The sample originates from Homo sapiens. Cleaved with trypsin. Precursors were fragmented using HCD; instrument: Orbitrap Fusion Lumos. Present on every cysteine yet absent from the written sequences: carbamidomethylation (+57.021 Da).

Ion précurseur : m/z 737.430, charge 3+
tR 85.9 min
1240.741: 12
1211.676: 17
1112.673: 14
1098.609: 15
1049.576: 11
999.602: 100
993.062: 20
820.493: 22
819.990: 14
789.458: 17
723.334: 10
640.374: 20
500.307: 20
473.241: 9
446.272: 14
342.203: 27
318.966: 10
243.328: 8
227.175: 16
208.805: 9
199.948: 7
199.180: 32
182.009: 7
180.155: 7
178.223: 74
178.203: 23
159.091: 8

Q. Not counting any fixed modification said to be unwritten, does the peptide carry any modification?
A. Yes, the following: a diglycine remnant of ubiquitin on K7.

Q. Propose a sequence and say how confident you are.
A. LLDMVGK(+114.04)VQIPIMLVGNKK 99%

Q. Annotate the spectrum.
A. 999.602 (y9) | 199.180 (a2) | 342.203 (b3) | 820.493 (y14^2 M+1) | 500.307 (y9^2) | 789.458 (y7) | 1211.676 (b10) | 227.175 (b2) | 1098.609 (b9) | 819.990 (y14^2) | 446.272 (y4) | 1112.673 (y10) | 1240.741 (y11) | 473.241 (b4)